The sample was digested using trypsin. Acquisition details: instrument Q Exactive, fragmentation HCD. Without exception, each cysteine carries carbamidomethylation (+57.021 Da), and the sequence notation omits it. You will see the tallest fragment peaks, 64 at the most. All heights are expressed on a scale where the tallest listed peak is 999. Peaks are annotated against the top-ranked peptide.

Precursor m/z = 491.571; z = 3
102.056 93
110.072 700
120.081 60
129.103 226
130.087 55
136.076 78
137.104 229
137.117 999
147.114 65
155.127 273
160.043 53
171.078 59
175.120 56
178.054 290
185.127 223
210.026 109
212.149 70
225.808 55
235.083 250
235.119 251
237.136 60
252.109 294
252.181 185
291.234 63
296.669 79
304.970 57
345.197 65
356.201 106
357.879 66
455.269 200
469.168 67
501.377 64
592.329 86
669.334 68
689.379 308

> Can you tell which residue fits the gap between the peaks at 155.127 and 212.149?
Gap of 57.022 observed, consistent with residue mass 57.021 for glycine (G).

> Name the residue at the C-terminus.
K (lysine).

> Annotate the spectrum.
  155.127 y1+
  212.149 y2+
  356.201 y4+
  455.269 y5+
  592.329 y6+
  296.669 y6++
  689.379 y7+
  345.197 y7++
  252.109 b2+
  137.117 y1-H2O+
  235.083 b2-NH3+
  235.119 int. PH
  237.136 int. HV
  110.072 imm(H)

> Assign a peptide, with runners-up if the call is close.
* NHTDSAGTPHVSGGK[Label:13C(6)15N(2)], probability 99%

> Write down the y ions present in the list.
y1, y2, y4, y5, y6 and y7.

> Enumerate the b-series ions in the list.
b2.

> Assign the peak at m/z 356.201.
m/z 356.201: y4+, the last 4 residues (SGGK), charge 1+.

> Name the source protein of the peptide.
Sickle tail protein homolog (KIAA1217, Q5T5P2, Homo sapiens), residues 606 to 620.